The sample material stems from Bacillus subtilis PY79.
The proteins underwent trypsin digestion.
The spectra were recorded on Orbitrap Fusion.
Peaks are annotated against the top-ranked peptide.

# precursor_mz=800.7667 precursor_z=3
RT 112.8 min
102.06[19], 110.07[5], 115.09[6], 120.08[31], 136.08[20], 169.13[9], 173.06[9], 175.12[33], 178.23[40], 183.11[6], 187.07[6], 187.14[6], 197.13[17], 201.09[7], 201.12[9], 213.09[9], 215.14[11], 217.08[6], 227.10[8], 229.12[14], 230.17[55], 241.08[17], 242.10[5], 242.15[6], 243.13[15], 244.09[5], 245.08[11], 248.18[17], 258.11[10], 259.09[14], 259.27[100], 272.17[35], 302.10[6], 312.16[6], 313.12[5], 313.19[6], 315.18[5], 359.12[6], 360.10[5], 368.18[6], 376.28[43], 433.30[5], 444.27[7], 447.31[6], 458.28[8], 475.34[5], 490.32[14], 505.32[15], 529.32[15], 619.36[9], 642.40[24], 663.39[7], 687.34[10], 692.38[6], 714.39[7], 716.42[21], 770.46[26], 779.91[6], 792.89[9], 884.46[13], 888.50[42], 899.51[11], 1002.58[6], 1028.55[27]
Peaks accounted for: y1 +R = 175.12, y5 = 692.38, y7 +PV = 888.50, b2 +[TMT6plex]-ID = 458.28, b3 +A = 529.32, b4 +L = 642.40, b5 +Q = 770.46, b6 +E = 899.51, b7 +E = 1028.55, internal-ALQ = 313.19, internal-PVIQEF = 714.39, immonium E = 102.06, immonium F = 120.08, tag ion = 230.17
Top hit: [TMT6plex]-IDALQEELEEIPVIQEFR (firm, 99%)
PTMs: a TMT 6/10/11-plex tag on the N-terminus
Chemical formula: C105[13C]4H175N24[15N]O35
Calculated monoisotopic mass: 2399.2787 Da
Mass error: -0.2 ppm
Explained intensity: 33%
Bonds covered: 9 of 17
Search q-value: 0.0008
Protein: Uncharacterized protein YmcA (ymcA, O31779)
Protein positions: 75-92
Order not shown by the fragments: I1-D2, L8-I11, P12-V13, I14-F17